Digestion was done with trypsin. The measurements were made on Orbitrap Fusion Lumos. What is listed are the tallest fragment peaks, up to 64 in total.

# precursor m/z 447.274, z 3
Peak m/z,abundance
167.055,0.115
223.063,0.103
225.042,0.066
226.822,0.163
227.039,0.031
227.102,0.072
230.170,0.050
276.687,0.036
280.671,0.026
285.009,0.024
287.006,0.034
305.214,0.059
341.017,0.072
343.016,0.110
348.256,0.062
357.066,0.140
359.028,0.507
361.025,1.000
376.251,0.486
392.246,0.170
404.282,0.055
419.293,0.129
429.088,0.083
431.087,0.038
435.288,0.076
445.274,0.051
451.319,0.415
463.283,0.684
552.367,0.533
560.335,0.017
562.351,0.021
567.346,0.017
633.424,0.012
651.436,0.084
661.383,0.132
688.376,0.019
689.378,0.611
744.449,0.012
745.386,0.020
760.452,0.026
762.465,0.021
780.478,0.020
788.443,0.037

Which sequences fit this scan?
* (tmtpro)-SAPEVTK(tmtpro) (0.99)

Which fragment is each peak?
- 227.102: internal PE
- 276.687: y2++
- 305.214: cleaved tag
- 392.246: b1
- 435.288: a2
- 445.274: b2-H2O
- 451.319: y1
- 463.283: b2
- 552.367: y2
- 560.335: b3
- 633.424: y3-H2O
- 651.436: y3
- 661.383: a4
- 689.378: b4
- 760.452: a5
- 762.465: y4-H2O
- 780.478: y4
- 788.443: b5

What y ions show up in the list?
y1, y2, y3 and y4.